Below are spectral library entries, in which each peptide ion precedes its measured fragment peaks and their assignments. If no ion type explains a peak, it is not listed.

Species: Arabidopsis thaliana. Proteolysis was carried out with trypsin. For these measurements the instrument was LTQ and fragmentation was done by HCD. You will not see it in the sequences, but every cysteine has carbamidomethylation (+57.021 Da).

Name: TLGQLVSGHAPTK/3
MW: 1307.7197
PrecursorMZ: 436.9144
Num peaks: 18
101.0715 14 imm(Q)
110.0718 11 imm(H)
129.1025 19 y1-H2O
130.0870 7 y1-NH3
147.1130 15 y1
187.1444 100 a2
197.1288 5 b2-H2O
215.1395 16 b2
299.1717 17 internal LGQ
345.2141 13 y3
353.1574 8 internal SGHA
416.2540 8 y4
455.2623 6 y9^2+
547.8053 5 y11^2+
610.3315 6 y6
697.3640 23 y7
796.4305 15 y8
909.5145 10 y9
Probability: 0.99